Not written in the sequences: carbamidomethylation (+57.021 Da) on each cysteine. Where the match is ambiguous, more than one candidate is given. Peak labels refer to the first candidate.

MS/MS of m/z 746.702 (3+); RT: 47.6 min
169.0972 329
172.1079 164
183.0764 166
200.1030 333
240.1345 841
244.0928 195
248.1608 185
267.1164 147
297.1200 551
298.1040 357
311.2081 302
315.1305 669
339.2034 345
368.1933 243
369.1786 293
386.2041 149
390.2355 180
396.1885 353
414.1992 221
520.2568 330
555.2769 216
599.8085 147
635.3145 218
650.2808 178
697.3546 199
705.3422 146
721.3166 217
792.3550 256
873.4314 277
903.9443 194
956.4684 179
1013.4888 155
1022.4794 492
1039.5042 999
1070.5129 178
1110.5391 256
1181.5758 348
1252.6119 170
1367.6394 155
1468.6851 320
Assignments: y2 at 248.1608, y4 at 390.2355, y7 at 705.3422, y9 at 873.4314, y10 at 956.4684, b2 at 200.1030, b3 at 315.1305, b4 at 414.1992, b11 at 1039.5042, b12 at 1110.5391, b13 at 1181.5758, y11-18(2+) at 520.2568, y14-18 at 1252.6119, y15-18 at 1367.6394, y16-18 at 1468.6851, y20-18(2+) at 903.9443, b2-17 at 183.0764, b3-18 at 297.1200, b3-17 at 298.1040, b4-18 at 396.1885, b7-18 at 635.3145, b11-17 at 1022.4794, a2 at 172.1079, a4 at 386.2041, internal PA at 169.0972, internal PAA at 240.1345, internal VPAA at 339.2034, internal PAAE at 369.1786, internal PAAVTD at 555.2769
Peptide call: QADVPAAVTDAAATT[-18.0106]PAAEDAATK (35%); else anything else (65%)

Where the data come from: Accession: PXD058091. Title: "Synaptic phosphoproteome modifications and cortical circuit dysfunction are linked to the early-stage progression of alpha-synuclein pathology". Source organism: Mus musculus. Conditions of this sample: strain: C57; material: sensorimotor cortex homogenate; treatment: alpha-synuclein preformed fibrils; time: 3 months post-injection; extract: phosphopeptide enrichment (PolyMAC). Digestion protease: trypsin. Mass spectrometer Orbitrap Fusion Lumos, fragmentation HCD.